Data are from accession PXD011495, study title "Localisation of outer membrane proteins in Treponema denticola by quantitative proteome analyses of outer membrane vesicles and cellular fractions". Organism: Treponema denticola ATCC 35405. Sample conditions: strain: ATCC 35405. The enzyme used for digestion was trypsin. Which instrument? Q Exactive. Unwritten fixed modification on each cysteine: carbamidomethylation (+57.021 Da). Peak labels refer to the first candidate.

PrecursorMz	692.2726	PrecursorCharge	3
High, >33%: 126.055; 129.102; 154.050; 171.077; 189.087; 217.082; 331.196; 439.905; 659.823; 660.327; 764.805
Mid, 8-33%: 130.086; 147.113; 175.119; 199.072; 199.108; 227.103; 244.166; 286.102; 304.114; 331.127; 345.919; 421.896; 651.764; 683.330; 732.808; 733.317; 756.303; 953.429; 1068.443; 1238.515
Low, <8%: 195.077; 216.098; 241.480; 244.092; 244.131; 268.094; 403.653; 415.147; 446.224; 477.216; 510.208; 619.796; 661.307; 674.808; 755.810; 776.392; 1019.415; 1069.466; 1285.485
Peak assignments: 147.113 (y1) | 244.166 (y2) | 331.196 (y3) | 446.224 (y4) | 953.429 (y8) | 477.216 (y8^2+) | 1068.443 (y9) | 651.764 (y11^2+) | 764.805 (y13^2+) | 217.082 (b2) | 304.114 (b3) | 129.102 (y1-H2O) | 130.086 (y1-NH3) | 1238.515 (y11-CH4SO) | 1285.485 (y11-NH3) | 732.808 (y13-CH4SO^2+) | 755.810 (y13-H2O^2+) | 756.303 (y13-NH3^2+) | 199.072 (b2-H2O) | 286.102 (b3-H2O) | 415.147 (b4-H2O) | 189.087 (a2) | 199.108 (internal PE-CO) | 216.098 (internal EN-CO) | 227.103 (internal PE) | 244.092 (internal EN) | 244.131 (internal KD) | 331.127 (internal SEN)
Hits:
1) SESENPESM(ox)DSM(diox)EKDSPK, fairly confident
Chemical formula: C79H127N21O40S2 | Share of listed intensity explained: 61% | Backbone bonds with an ion: 10 of 17 | Order not fixed by the main ion series: S1-E2, E4-N5, P6-E7, S8-M9, S11-K14